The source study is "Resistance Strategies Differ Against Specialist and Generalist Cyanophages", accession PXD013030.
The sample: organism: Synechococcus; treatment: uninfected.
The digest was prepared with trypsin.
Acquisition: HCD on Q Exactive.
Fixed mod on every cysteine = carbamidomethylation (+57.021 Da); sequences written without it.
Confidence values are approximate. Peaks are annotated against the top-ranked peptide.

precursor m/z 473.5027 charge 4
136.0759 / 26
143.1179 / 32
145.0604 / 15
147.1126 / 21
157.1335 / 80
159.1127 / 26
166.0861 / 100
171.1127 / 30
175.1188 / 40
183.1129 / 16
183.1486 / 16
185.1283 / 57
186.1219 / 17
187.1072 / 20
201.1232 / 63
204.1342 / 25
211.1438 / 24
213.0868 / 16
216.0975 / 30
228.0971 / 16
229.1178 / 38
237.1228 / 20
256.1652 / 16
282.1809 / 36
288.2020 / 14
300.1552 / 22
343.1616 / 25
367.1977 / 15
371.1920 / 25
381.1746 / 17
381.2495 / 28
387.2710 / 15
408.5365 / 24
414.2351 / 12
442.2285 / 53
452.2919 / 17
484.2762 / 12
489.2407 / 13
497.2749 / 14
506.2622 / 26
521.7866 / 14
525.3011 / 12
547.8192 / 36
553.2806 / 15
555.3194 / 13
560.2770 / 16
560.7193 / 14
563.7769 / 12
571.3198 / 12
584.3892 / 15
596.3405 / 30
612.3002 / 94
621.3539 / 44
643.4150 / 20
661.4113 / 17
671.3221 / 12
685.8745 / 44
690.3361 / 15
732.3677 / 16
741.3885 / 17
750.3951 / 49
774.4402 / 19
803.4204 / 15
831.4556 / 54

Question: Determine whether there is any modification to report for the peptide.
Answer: No.

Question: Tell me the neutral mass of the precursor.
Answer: The value is 1889.982 Da, the product of (m/z − 1.00728) and 4.

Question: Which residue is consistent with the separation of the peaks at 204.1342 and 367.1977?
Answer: Observed 163.0635, residue mass 163.0633, matched to tyrosine (Y).

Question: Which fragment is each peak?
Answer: 147.1126 -> y1 +K, 204.1342 -> y2 +G, 367.1977 -> y3 +Y, 553.2806 -> y4 +W, 690.3361 -> y5 +H, 803.4204 -> y6 +L, 506.2622 -> y8(2+) +AH, 563.7769 -> y9(2+) +D, 612.3002 -> y10(2+) +P, 408.5365 -> y10(3+), 229.1178 -> b2 +LD, 300.1552 -> b3 +A, 484.2762 -> b5 +LA, 555.3194 -> b6 +A, 186.1219 -> y2-18, 187.1072 -> y2-17, 201.1232 -> a2, 256.1652 -> int. ALA, 282.1809 -> int. ALP, 371.1920 -> int. DALA, 671.3221 -> int. PDAHLH, 136.0759 -> Y immonium

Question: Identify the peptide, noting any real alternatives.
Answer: LDALAALPDAHLHWYGK 0.99

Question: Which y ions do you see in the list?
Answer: y1, y2, y3, y4, y5, y6, y8, y9 and y10.